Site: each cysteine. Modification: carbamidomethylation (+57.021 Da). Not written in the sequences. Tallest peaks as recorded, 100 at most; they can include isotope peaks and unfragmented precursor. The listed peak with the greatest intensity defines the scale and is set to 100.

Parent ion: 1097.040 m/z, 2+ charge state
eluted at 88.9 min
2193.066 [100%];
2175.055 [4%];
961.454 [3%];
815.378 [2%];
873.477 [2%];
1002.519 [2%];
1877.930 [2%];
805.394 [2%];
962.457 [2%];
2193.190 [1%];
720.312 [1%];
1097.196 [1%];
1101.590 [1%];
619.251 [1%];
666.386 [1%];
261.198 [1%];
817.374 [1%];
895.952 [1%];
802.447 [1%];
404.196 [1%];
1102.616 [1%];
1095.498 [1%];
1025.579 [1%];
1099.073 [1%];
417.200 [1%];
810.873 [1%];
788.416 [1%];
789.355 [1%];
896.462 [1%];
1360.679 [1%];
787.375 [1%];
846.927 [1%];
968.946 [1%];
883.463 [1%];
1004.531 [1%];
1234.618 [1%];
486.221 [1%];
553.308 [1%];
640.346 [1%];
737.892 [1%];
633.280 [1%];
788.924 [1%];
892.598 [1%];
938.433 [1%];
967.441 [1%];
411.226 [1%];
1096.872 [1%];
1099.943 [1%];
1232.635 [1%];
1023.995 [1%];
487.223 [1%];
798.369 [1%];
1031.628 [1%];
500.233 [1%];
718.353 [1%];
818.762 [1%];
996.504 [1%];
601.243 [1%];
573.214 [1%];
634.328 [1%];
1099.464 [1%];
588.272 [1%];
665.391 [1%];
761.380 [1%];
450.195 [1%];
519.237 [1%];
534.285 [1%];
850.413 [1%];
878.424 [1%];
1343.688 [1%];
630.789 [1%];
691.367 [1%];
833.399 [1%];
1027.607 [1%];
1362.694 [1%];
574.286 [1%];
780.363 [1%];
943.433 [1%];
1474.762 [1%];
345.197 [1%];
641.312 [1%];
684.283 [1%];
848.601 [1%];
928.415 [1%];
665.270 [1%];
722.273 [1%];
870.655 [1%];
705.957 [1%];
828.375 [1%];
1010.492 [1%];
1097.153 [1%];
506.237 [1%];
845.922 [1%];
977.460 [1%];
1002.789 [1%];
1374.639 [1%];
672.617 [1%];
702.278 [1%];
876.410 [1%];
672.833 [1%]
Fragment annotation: y5 at 665.391; y6 +H at 802.447; y7 +A at 873.477; y8 +E at 1002.519; y9 +V at 1101.590; y10 +M at 1232.635; y11 +Q at 1360.679; y15^2 at 895.952; y16 +S at 1877.930; b6 at 619.251; b7 +T at 720.312; b8 +L at 833.399; b9 +Q at 961.454; b17^2 at 967.441; b18^2 +L at 1023.995; y4-18 at 534.285; y11-17 at 1343.688; b5-18 at 486.221; b6-18 at 601.243; b7-18 at 702.278; b8-18 at 815.378; b9-18 at 943.433; a8 at 805.394; prec at 2193.066; y15^2 13C at 896.462; b9 13C at 962.457
Top hit: DSLSTDTLQMVEAHIEYLK
Estimated confidence: 90%
Alternatives: none close
Mods: none
Molecular formula: C95H153N23O34S
Calculated mass: 2192.0671 Da
Explained intensity: 76%
Cleavages seen: 13 of 18
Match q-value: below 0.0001
Observed mass: 2192.065 Da

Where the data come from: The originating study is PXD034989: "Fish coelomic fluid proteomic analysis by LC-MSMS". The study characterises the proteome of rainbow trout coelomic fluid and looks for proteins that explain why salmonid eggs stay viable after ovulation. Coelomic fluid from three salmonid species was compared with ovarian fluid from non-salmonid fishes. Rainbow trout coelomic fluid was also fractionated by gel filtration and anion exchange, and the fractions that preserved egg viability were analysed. Protein digestion was performed with trypsin. These spectra were measured on timsTOF Pro.